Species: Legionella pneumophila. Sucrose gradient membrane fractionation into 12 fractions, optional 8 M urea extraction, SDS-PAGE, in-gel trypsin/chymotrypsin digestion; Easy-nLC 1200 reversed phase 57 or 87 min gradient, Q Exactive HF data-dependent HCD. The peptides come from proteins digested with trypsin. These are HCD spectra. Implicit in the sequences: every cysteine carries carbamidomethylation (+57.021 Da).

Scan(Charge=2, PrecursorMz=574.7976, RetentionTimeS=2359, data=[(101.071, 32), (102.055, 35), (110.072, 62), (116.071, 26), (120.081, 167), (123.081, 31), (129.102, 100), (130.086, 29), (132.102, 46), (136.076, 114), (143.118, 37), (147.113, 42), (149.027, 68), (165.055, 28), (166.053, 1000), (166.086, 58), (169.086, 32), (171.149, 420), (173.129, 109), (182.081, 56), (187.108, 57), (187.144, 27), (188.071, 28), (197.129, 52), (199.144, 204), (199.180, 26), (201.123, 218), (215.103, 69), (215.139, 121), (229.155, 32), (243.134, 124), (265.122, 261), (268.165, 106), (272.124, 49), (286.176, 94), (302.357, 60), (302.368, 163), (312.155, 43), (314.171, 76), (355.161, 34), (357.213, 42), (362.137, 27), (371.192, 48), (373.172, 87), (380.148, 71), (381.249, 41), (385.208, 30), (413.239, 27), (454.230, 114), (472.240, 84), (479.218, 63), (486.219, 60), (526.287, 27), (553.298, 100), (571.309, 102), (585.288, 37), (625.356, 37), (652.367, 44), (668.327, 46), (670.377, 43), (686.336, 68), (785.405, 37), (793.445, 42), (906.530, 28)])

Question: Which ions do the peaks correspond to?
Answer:
166.053	y1+
265.122	y2+
380.148	y3+
479.218	y4+
199.144	b2+
286.176	b3+
571.309	b6+
670.377	b7+
102.055	y1-CH4SO+
201.123	y2-CH4SO+
362.137	y3-H2O+
686.336	y7-CH4SO+
268.165	b3-H2O+
381.249	b4-H2O+
553.298	b6-H2O+
652.367	b7-H2O+
171.149	a2+
187.108	internal-VS
215.103	internal-DV
272.124	internal-GDV
314.171	internal-DVV
357.213	internal-VSLG
371.192	internal-GDVV
373.172	internal-SLGD
385.208	internal-LGDV
413.239	internal-VVDV

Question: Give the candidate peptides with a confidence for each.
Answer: VVSLGDVVDVM(ox)
How sure: 99%

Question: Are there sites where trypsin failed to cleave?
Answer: Missed sites: 0.

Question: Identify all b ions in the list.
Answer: b2, b3, b6 and b7.